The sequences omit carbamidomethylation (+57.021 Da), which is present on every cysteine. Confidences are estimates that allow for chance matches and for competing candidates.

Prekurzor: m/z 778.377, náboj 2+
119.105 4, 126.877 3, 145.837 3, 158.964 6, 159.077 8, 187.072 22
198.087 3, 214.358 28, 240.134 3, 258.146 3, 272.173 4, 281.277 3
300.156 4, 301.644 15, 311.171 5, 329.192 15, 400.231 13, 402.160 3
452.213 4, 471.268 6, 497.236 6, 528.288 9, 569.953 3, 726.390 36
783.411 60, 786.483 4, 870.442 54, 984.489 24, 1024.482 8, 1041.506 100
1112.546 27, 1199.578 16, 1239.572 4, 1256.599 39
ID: GEIGSAGNSGPTGAAGPR (0.99)
PTMs: none
Elemental formula: C62H102N22O25
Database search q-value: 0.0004
Protein: Collagen type I alpha 2 L homeolog isoform X1 (col1a2.L, A0A1L8FVR5)
Organism: Xenopus laevis
Neutral mass: 1554.739 Da
Annotation:
mz,ion
159.077,a2
187.072,b2
240.134,internal IGS-H2O
258.146,internal IGS
272.173,y2
300.156,b3
329.192,y3
400.231,y4
471.268,y5
497.236,b6-H2O
528.288,y6
726.390,y8
783.411,y9
870.442,y10
984.489,y11
1024.482,y12-NH3
1041.506,y12
1112.546,y13
1199.578,y14
1239.572,y15-NH3
1256.599,y15

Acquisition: This sample is of Xenopus laevis origin. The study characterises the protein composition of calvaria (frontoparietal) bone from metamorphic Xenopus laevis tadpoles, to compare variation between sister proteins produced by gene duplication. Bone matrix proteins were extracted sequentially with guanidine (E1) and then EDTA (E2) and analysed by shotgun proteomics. Experimental condition: material: calvaria bone (frontoparietal); time: stage NF60 (metamorphic tadpole). Protease used: trypsin. Acquired on Q Exactive HF-X. Peaks come from MaxQuant's processed lists, in which most multiply charged fragments are given as 1+.